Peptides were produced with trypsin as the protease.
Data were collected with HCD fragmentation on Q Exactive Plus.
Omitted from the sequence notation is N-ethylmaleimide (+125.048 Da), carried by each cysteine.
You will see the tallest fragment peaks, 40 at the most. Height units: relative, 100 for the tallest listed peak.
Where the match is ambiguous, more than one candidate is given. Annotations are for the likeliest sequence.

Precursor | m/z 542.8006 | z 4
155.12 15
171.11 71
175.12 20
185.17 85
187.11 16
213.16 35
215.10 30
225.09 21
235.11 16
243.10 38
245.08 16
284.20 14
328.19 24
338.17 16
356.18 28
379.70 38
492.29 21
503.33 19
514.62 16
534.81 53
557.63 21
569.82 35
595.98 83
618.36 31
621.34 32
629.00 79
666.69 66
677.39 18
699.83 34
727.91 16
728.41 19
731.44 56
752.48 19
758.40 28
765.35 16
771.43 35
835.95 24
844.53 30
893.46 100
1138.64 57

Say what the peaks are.
175.12 y1 +R
492.29 y4 +AFV
621.34 y5 +Q[+0.9840]
758.40 y6 +H
379.70 y6^2
1138.64 y10
569.82 y10^2
677.39 y12^2 +SK
727.91 y13^2 +T
771.43 y14^2 +S
514.62 y14^3
835.95 y15^2 +E
557.63 y15^3
893.46 y16^2 +D
595.98 y16^3
629.00 y17^3 +V
666.69 y18^3 +L
171.11 b2 +AV
284.20 b3 +L
185.17 VL-28 internal
187.11 VD-28 internal
213.16 VL internal
215.10 VD internal
245.08 DE internal
328.19 LVD internal
728.41 y13^2 13C

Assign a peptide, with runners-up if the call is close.
AVLVDESTSKPLAVHQ[+0.9840]AFVR
Assignment confidence: confident, 99%
Lower-ranked matches: none in contention